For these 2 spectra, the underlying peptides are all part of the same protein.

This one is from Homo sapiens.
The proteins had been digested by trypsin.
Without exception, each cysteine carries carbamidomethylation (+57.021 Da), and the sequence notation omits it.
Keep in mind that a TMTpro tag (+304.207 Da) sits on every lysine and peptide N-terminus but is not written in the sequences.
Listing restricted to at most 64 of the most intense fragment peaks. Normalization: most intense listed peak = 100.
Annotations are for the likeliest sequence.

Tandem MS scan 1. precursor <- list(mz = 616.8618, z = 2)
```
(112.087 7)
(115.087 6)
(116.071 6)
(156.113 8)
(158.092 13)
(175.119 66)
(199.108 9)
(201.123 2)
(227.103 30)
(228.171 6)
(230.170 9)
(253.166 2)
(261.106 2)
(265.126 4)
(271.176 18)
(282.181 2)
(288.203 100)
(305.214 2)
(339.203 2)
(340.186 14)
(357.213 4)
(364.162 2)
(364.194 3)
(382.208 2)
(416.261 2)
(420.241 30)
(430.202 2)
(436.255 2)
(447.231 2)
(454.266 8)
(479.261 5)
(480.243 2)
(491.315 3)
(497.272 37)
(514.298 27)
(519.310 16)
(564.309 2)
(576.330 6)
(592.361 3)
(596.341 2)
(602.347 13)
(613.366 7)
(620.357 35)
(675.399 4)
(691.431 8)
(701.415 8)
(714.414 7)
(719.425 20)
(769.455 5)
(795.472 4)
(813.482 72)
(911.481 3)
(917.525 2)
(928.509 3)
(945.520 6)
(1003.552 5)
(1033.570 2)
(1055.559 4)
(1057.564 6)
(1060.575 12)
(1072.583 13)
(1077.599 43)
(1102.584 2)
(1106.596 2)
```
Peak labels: 112.087 is immonium R-NH3, 158.092 is y1-NH3, 175.119 is y1, 199.108 is int. PE-CO, 201.123 is int. VT, 227.103 is int. PE, 271.176 is y2-NH3, 288.203 is y2, 305.214 is cleaved tag, 340.186 is int. PEL, 420.241 is b1, 491.315 is a2, 497.272 is y4-NH3, 514.298 is y4, 519.310 is b2, 592.361 is a3, 596.341 is y5-NH3, 602.347 is b3-H2O, 613.366 is y5, 620.357 is b3, 691.431 is a4, 701.415 is b4-H2O, 714.414 is y6, 719.425 is b4, 795.472 is y7-H2O, 813.482 is y7, 917.525 is a6, 945.520 is b6
Candidates: {"DVTVPELR": "confident"}

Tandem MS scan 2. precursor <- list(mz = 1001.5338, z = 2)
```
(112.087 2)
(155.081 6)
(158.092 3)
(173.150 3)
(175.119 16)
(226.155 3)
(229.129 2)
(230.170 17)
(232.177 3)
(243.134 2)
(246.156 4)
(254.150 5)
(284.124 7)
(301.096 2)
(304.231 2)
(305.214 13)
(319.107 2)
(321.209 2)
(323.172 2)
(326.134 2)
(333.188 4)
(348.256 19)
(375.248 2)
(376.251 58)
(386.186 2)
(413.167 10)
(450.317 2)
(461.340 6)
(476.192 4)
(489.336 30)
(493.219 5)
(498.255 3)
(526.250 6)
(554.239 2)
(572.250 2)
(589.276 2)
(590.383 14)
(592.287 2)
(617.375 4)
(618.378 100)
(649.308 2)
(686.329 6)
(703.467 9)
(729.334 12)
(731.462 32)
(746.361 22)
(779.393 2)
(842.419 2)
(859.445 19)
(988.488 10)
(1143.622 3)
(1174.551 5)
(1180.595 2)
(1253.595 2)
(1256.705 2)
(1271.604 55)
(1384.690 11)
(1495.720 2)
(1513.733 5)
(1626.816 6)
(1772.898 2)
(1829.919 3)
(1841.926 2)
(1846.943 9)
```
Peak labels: 112.087 is immonium R-NH3, 155.081 is int. PG, 158.092 is y1-NH3, 175.119 is y1, 229.129 is y2-NH3, 243.134 is int. LE, 246.156 is y2, 254.150 is int. PGV, 284.124 is int. PGE, 301.096 is int. CSA-H2O, 305.214 is cleaved tag, 319.107 is int. CSA, 333.188 is y3, 348.256 is a1, 376.251 is b1, 413.167 is int. PGEE, 461.340 is a2, 476.192 is y4-NH3, 489.336 is b2, 493.219 is y4, 526.250 is int. PGEEL, 572.250 is int. PGVCSA, 590.383 is a3, 592.287 is y5, 618.378 is b3, 649.308 is y6, 703.467 is a4, 729.334 is y7-NH3, 731.462 is b4, 746.361 is y7, 842.419 is y8-NH3, 859.445 is y8, 988.488 is y9, 1143.622 is b8, 1174.551 is y11, 1253.595 is y12-H2O, 1256.705 is b9, 1271.604 is y12, 1384.690 is y13, 1495.720 is y14-H2O, 1513.733 is y14, 1626.816 is y15
Candidates: {"ALEIPGEELPGVCSAR": "confident"}

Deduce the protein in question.
NADPH:adrenodoxin oxidoreductase, mitochondrial (FDXR, P22570).

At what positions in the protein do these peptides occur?
DVTVPELR (116-123), ALEIPGEELPGVCSAR (140-155).

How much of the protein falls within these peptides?
A total of 24 of 491 residues (5%).